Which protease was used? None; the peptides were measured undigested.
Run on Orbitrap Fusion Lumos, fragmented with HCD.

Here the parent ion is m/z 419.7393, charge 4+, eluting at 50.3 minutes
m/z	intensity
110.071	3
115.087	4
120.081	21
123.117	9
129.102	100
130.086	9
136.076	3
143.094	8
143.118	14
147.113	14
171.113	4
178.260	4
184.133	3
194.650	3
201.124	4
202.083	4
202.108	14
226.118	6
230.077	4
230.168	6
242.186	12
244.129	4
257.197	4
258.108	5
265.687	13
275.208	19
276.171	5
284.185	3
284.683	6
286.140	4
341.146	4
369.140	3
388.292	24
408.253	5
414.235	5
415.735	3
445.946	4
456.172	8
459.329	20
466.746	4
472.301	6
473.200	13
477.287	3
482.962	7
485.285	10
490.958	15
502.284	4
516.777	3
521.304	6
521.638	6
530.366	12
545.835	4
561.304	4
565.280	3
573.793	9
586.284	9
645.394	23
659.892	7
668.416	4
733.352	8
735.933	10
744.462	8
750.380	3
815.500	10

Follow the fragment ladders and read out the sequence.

For precursor m/z 419.7393 and charge 4+: neutral mass 1674.928 Da.

y ions read from the C-terminal end; the starting point is water plus a proton (19.018):
y1 147.113: +128.095 = K
y2 275.208: +128.095 = K
y3 388.292: +113.084 = L/I
y4 459.329: +71.037 = A
y5 530.366: +71.037 = A
y6 645.394: +115.028 = D
y7 744.462: +99.068 = V
y8 815.500: +71.038 = A
Difference between MH+ and the last y ion: 860.44 = a stretch that the mass alone does not identify

b ions read from the N-terminal end; the starting point is a proton (1.007):
b2 230.077: +229.070 = perhaps D + N (order unknown)
b4 473.200: +243.123 = perhaps D + K, or R + S (order unknown)
b5 586.284: +113.084 = L/I
b6 733.352: +147.068 = F

Across the two ladders, b 733.352 to the complement of y 815.500: 128.09 = K

These singly charged ions give only part of the sequence: (229.070 Da)(243.123 Da)LFKAVDAALKK. Leu and Ile weigh the same, so both are written L.

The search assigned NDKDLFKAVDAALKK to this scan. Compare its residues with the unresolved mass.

229.070: ND, 229.070 by calculation
243.123: KD, 243.122 by calculation
The peptide's calculated mass is 1674.930 Da.

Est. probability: 0.99
Assigned peaks: y1 +K (147.11) | y2 +K (275.21) | y3 +L (388.29) | y3²⁺ (194.65) | y4 +A (459.33) | y4²⁺ (230.17) | y5 +A (530.37) | y5²⁺ (265.69) | y6 +D (645.39) | y7 +V (744.46) | y8 +A (815.50) | y8²⁺ (408.25) | y9²⁺ +K (472.30) | y10²⁺ +F (545.84) | y12²⁺ +DL (659.89) | y13³⁺ +K (482.96) | y14³⁺ +D (521.30) | b2 +ND (230.08) | b4 +KD (473.20) | b5 +L (586.28) | b6 +F (733.35) | b8²⁺ +KA (466.75) | b10²⁺ +VD (573.79) | y1-H2O (129.10) | y1-NH3 (130.09) | y2-H2O (257.20) | b3-NH3 (341.15) | b4-NH3 (456.17) | b10-NH3²⁺ (565.28) | a2 (202.08) | AV-CO internal (143.12) | AV internal (171.11) | LK internal (242.19) | DK internal (244.13) | DAA internal (258.11) | FK internal (276.17) | AVD internal (286.14) | KAVD internal (414.24) | F immonium (120.08) | y14³⁺ 13C (521.64)